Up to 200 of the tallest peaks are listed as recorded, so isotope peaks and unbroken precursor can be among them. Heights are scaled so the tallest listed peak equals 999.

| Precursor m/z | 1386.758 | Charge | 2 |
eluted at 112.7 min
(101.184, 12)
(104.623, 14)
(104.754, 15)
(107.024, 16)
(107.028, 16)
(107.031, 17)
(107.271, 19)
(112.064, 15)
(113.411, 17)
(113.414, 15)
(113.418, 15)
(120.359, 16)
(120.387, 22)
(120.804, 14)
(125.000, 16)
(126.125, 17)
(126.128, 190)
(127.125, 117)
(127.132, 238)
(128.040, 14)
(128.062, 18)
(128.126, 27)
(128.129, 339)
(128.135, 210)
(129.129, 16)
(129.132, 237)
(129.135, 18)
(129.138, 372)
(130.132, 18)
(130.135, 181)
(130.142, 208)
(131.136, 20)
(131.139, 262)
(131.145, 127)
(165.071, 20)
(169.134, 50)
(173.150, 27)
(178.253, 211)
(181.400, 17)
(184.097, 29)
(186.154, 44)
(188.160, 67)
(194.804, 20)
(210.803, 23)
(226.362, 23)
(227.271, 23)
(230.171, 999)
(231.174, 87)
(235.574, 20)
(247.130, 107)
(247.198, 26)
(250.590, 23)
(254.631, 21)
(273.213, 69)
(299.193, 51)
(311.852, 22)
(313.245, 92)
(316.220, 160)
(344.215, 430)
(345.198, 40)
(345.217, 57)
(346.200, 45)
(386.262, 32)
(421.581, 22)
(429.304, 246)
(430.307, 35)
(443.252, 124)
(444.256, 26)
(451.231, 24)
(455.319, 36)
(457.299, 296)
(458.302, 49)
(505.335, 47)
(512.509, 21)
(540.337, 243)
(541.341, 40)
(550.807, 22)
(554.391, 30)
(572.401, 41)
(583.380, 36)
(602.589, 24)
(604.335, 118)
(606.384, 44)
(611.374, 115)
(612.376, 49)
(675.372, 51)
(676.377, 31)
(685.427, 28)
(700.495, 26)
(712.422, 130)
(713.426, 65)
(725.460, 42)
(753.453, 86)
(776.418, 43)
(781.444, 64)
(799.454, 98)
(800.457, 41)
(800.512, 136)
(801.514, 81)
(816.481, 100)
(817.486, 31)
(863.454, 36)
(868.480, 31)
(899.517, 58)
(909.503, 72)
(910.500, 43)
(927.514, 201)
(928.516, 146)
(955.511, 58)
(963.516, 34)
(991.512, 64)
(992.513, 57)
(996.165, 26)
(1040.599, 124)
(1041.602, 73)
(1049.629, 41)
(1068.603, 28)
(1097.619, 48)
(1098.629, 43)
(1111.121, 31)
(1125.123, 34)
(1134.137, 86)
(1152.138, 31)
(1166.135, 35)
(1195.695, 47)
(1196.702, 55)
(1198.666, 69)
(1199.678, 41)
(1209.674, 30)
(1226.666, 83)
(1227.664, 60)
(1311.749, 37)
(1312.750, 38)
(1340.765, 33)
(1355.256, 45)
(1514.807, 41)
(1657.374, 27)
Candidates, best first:
#1 [+229.1629]-NLM[+15.9949]ATSQIGTLSDFTFK[+100.0160]PVK[+229.1629] [fairly confident, 85%]
Modified residues: a TMT 6/10/11-plex tag on the N-terminus, oxidation on M3, succinylation on K17 and a TMT 6/10/11-plex tag on K20
Elemental formula: C119[13C]8H204N26[15N]2O38S
Calculated mass: 2771.4821 Da
Bonds covered: 10 of 19
Organism: Desulfitobacterium hafniense
Observed mass: 2771.501 Da
Residues whose order the peaks leave open: I8-D13, F14-F16, P18-K20
Peak assignments: 230.17 intact tag, 344.22 b1, 129.14 tag reporter, 128.13 tag reporter, 457.30 b2, 131.14 tag reporter, 429.30 a2, 540.34 b3-CH4SO, 127.13 tag reporter, 129.13 tag reporter, 128.14 tag reporter, 130.14 tag reporter, 927.51 b7-CH4SO, 126.13 tag reporter, 130.14 tag reporter, 316.22 a1, 928.52 b7-CH4SO isotope, 800.51 y4, 712.42 b5-CH4SO, 131.15 tag reporter, 1040.60 b8-CH4SO, 604.34 b3, 127.13 tag reporter, 611.37 b4-CH4SO, 799.45 b6-CH4SO, 231.17 intact tag isotope, 801.51 y4 isotope, 1041.60 b8-CH4SO isotope, 1198.67 b10-CH4SO, 713.43 b5-CH4SO isotope, 991.51 b7, 345.22 b1 isotope, 992.51 b7 isotope, 1196.70 y7 isotope, 675.37 b4, 458.30 b2 isotope, 612.38 b4-CH4SO isotope, 1097.62 b9-CH4SO, 1195.70 y7, 1098.63 b9-CH4SO isotope, 776.42 b5, 1199.68 b10-CH4SO isotope, 800.46 b6-CH4SO isotope, 572.40 y3, 541.34 b3-CH4SO isotope, 1312.75 b11-CH4SO isotope, 1311.75 b11-CH4SO, 863.45 b6, 430.31 a2 isotope, 963.52 a7, 676.38 b4 isotope, 554.39 y3-H2O, 128.13 tag reporter, 131.14 tag reporter, 129.14 tag reporter, 130.13 tag reporter, 126.13 tag reporter, 129.13 tag reporter

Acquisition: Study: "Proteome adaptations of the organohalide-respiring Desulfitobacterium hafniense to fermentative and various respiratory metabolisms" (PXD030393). Sample species: Desulfitobacterium hafniense DCB-2. Experimental condition: strain: DCB-2; material: cells; extract: OFF-Gel peptide fraction; fraction: 02. Digestion protease: trypsin. Setup: Orbitrap Fusion Lumos, HCD.